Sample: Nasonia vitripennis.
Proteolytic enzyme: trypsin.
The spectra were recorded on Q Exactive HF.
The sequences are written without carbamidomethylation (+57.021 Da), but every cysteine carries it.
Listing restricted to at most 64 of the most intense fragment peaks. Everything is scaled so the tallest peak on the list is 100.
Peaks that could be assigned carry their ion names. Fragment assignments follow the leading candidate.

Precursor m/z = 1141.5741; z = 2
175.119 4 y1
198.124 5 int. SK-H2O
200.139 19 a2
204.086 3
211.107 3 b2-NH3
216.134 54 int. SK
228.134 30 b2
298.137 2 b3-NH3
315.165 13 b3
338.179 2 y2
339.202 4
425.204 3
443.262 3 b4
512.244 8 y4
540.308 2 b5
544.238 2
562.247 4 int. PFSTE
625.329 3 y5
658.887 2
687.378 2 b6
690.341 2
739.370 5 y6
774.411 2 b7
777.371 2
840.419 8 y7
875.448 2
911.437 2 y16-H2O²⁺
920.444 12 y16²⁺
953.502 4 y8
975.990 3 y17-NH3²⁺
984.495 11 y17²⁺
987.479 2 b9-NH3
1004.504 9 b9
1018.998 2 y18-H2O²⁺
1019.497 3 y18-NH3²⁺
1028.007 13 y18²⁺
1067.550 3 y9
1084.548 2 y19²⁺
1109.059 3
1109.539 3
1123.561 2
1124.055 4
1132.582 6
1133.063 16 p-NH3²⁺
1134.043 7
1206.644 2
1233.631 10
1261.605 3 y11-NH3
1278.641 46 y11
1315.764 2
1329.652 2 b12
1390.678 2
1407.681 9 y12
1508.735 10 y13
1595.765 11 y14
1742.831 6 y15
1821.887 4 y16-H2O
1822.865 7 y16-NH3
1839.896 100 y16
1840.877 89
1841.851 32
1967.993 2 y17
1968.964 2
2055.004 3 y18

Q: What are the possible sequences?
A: NISKPFSTEPNNLTNLSSYR (almost certain)

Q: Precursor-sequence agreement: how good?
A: The expected m/z is 1141.5742, making the error -0.1 ppm.

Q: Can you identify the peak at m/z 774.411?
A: m/z 774.411 = b7; the first 7 residues (NISKPFS), charge 1+.

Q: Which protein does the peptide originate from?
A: Large ribosomal subunit protein eL28 (A0A7M7T695), residues 22 to 41.

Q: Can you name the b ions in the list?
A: b2, b3, b4, b5, b6, b7, b9 and b12.